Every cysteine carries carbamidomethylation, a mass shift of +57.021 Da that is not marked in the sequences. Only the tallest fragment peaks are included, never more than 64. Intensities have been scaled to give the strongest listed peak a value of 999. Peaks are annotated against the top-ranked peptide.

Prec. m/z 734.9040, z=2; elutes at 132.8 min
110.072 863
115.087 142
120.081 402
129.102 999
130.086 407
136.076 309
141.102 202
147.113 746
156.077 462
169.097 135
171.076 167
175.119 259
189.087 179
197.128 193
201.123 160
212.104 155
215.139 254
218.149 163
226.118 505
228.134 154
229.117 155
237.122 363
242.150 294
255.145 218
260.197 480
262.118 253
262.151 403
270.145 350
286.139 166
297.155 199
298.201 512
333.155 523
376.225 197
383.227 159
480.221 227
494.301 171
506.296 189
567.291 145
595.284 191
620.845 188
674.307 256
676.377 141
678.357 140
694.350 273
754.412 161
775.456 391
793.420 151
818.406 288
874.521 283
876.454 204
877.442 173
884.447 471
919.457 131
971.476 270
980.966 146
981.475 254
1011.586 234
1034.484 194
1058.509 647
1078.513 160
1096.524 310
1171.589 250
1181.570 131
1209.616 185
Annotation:
* 147.11 = y1 +K
* 260.20 = y2 +L
* 676.38 = y6
* 775.46 = y7 +V
* 874.52 = y8 +V
* 1011.59 = y9 +H
* 506.30 = y9^2+
* 620.85 = y12^2+ +GTA
* 678.36 = y13^2+ +D
* 229.12 = b2 +LD
* 286.14 = b3 +G
* 595.28 = b6 +TAH
* 694.35 = b7 +V
* 793.42 = b8 +V
* 1096.52 = b11 +SSE
* 1209.62 = b12 +I
* 129.10 = y1-H2O
* 130.09 = y1-NH3
* 1078.51 = b11-H2O
* 201.12 = a2
* 567.29 = a6
* 110.07 = immonium H
Best hit: LDGTAHVVSSEILK, 0.99
Mods: none
Chemical formula: C64H109N17O22
Calculated monoisotopic mass: 1467.7933 Da
Intensity explained: 38%
Cleavages seen: 10 of 13
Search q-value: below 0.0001
Protein match: Apolipoprotein D (apoda.1, F1R0I2)
Precursor neutral mass: 1467.793 Da
Order not shown by the fragments: T4-A5, S9-E11

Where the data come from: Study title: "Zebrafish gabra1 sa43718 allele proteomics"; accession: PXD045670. Species sampled: Danio rerio. Digestion enzyme: trypsin. Recorded on Q Exactive.